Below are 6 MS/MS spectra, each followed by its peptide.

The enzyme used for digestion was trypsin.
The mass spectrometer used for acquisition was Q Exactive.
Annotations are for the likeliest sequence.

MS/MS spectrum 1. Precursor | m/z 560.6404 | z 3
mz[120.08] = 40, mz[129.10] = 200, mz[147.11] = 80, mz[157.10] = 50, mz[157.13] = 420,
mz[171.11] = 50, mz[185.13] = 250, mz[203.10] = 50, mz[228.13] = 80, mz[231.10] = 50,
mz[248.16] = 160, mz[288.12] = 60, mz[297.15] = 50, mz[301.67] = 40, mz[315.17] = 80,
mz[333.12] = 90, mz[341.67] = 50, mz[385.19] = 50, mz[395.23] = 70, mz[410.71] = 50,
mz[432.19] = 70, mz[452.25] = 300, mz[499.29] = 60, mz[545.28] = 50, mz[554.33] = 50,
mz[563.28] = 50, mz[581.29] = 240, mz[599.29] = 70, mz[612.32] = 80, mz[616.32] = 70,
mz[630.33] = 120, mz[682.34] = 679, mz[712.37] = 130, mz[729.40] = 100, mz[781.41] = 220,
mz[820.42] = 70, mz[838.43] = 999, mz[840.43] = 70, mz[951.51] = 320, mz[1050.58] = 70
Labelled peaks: 838.43 is y8, 682.34 is y6, 157.13 is a2, 951.51 is y9, 452.25 is y4, 185.13 is b2, 581.29 is y5, 781.41 is y7, 129.10 is y1-H2O, 248.16 is y2, 712.37 is b7-NH3, 630.33 is b6, 729.40 is b7, 333.12 is internal-NSM, 147.11 is y1, 228.13 is internal-LN, 315.17 is internal-LNS, 612.32 is b6-H2O, 395.23 is y3, 432.19 is internal-NSMV, 820.42 is y8-H2O, 1050.58 is y10, 288.12 is internal-TEG, 499.29 is b5, 157.10 is internal-GV, 171.11 is internal-IG, 203.10 is internal-TE-CO, 231.10 is internal-TE, 297.15 is internal-LNS-H2O, 341.67 is y6²⁺, 410.71 is y8-H2O²⁺, 563.28 is y5-H2O, 120.08 is imm(F)
Peptide: ALLNSMVIGVTEGFTK (99%)
Error: +1.8 ppm
Bond coverage: 12 of 15

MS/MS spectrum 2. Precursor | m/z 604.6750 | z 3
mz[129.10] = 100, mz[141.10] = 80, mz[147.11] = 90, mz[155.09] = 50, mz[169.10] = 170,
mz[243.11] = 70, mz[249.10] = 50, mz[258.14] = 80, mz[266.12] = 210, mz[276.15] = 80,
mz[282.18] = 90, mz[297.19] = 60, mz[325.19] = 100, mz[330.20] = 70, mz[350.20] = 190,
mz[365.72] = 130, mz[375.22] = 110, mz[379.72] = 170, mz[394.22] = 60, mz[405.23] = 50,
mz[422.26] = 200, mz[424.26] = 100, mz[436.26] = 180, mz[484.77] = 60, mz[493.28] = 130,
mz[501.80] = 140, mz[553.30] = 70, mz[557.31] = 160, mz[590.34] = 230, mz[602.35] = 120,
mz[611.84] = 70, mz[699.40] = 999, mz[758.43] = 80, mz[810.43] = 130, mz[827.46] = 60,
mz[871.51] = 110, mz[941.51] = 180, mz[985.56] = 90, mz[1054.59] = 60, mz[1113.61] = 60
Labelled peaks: 699.40 is y7, 590.34 is b5, 266.12 is b2, 350.20 is y7²⁺, 436.26 is b8²⁺, 941.51 is y9, 169.10 is internal-PA, 379.72 is b7²⁺, 557.31 is b10²⁺, 493.28 is b9²⁺, 810.43 is y8-NH3, 602.35 is y6, 375.22 is y3, 871.51 is b8, 129.10 is y1-H2O, 325.19 is internal-PGGI, 424.26 is internal-PGGIV, 147.11 is y1, 282.18 is internal-PAL, 985.56 is b9, 141.10 is internal-PA-CO, 258.14 is y2-H2O, 276.15 is y2, 758.43 is b7, 243.11 is internal-NQ, 553.30 is internal-PGGIVE, 611.84 is y12²⁺, 394.22 is b3, 484.77 is b9-NH3²⁺, 827.46 is y8, 1054.59 is y10, 1113.61 is b10, 249.10 is b2-NH3, 405.23 is y8-H2O²⁺
Peptide: HQKPVPALNQPGGIVEK (99%)
Error: -1.2 ppm
Bond coverage: 11 of 16

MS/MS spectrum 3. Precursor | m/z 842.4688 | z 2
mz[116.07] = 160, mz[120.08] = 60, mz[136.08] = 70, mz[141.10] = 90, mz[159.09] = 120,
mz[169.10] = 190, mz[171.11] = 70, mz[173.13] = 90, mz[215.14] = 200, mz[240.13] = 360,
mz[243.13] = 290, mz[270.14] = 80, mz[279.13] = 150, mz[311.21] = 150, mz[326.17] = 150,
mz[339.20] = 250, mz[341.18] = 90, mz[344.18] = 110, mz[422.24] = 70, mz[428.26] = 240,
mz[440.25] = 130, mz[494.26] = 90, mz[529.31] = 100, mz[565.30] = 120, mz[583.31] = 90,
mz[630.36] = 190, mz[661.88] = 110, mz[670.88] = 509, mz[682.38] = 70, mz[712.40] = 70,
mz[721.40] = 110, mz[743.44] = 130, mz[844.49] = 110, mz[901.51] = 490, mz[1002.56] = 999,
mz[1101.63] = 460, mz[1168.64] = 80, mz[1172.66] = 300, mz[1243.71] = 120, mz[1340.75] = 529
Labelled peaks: 1002.56 is y10, 1340.75 is y14, 670.88 is y14²⁺, 901.51 is y9, 1101.63 is y11, 240.13 is internal-PAA, 1172.66 is y12, 243.13 is b2, 339.20 is internal-PAAV, 428.26 is y4, 215.14 is a2, 169.10 is internal-PA, 630.36 is y6, 326.17 is b3-H2O, 743.44 is y7, 565.30 is b6-H2O, 1243.71 is y13, 344.18 is b3, 661.88 is y14-H2O²⁺, 721.40 is y15²⁺, 844.49 is y8, 529.31 is y5, 141.10 is internal-PA-CO, 341.18 is internal-TPAA, 494.26 is b5-H2O, 583.31 is b6, 270.14 is internal-TPA, 171.11 is internal-AV, 682.38 is b7, 712.40 is y15-H2O²⁺
Peptide: ELTPAAVTGTLTTPVGR (99%)
Error: +1.6 ppm
Bond coverage: 12 of 16

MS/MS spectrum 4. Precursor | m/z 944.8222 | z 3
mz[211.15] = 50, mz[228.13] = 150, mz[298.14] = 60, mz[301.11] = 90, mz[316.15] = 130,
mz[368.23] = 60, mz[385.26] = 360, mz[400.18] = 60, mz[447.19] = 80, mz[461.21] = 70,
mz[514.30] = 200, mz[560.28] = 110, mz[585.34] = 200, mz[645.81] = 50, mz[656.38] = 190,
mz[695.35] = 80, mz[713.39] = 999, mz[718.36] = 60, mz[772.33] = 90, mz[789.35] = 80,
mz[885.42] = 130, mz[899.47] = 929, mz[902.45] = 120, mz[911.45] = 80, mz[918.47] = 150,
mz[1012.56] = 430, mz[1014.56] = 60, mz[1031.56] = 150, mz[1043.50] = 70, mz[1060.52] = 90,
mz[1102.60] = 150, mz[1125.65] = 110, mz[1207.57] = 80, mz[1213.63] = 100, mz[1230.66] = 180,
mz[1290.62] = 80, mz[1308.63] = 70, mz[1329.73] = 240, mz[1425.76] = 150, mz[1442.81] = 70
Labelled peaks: 713.39 is y7, 899.47 is y8, 1012.56 is y9, 385.26 is y3, 514.30 is y4, 585.34 is y5, 656.38 is y6, 228.13 is b2, 1425.76 is y13, 885.42 is b8-NH3, 902.45 is b8, 1125.65 is y10, 301.11 is internal-GDQ, 772.33 is b7-NH3, 1060.52 is b10, 789.35 is b7, 1290.62 is b12-H2O, 1308.63 is b12, 298.14 is internal-AEP, 368.23 is y3-NH3, 400.18 is internal-VGDQ, 211.15 is internal-PL
Peptide: LNMGPEFLSAFTVGDQLLWGAAEPLR (99%)
Error: +4.6 ppm
Bond coverage: 14 of 25

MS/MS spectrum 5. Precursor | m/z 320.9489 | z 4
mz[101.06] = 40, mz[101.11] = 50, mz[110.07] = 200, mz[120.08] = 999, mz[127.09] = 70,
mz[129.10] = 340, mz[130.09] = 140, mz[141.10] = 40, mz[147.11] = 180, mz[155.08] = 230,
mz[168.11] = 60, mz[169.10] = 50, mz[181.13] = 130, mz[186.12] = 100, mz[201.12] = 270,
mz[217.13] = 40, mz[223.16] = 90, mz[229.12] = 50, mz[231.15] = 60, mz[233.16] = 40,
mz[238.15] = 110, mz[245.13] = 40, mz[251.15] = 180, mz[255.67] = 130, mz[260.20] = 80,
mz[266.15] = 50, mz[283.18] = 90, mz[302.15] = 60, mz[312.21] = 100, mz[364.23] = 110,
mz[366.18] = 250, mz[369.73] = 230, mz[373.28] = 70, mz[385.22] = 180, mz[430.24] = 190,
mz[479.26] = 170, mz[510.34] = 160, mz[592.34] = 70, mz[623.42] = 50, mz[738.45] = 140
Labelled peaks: 120.08 is imm(F), 129.10 is y1-H2O, 201.12 is internal-ID-CO, 366.18 is internal-DLH, 155.08 is internal-GP, 369.73 is y6²⁺, 110.07 is imm(H), 430.24 is b4, 147.11 is y1, 251.15 is internal-LH, 479.26 is internal-IDLH, 510.34 is y4, 130.09 is y1-NH3, 738.45 is y6, 255.67 is y4²⁺, 364.23 is internal-LHL, 186.12 is b2, 312.21 is y5²⁺, 223.16 is internal-LH-CO, 283.18 is b3, 260.20 is y2, 127.09 is internal-GP-CO, 373.28 is y3, 168.11 is b2-H2O, 302.15 is internal-GPF, 101.11 is a1, 169.10 is b2-NH3, 229.12 is internal-ID, 266.15 is b3-NH3, 623.42 is y5, 217.13 is internal-PF-CO, 245.13 is internal-PF
Peptide: KGPFIDLHLLK (99%)
Error: +1.0 ppm
Bond coverage: 9 of 10

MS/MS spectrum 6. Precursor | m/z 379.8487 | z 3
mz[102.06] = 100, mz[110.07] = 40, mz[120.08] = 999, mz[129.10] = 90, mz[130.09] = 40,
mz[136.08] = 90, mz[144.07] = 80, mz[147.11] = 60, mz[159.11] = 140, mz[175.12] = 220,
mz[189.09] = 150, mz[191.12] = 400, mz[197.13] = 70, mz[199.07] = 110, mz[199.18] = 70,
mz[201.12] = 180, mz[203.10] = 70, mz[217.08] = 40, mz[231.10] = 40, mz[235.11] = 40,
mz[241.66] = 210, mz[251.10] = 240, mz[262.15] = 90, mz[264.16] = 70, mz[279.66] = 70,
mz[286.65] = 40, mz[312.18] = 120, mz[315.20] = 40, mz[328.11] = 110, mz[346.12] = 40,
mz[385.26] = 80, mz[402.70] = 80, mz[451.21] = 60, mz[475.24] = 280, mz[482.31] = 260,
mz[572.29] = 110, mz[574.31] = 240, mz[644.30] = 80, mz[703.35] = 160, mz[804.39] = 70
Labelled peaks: 120.08 is imm(F), 191.12 is a2, 475.24 is y3, 574.31 is y4, 175.12 is y1, 703.35 is y5, 189.09 is internal-DT-CO, 312.18 is y2, 199.07 is internal-DT-H2O, 328.11 is internal-DTE-H2O, 102.06 is imm(E), 136.08 is imm(Y), 402.70 is y6²⁺, 203.10 is internal-TE-CO, 804.39 is y6, 451.21 is y7-H2O²⁺, 110.07 is imm(H), 217.08 is internal-DT, 231.10 is internal-TE, 346.12 is internal-DTE
Peptide: AFDTEVYHR (99%)
Error: -0.7 ppm
Bond coverage: 6 of 8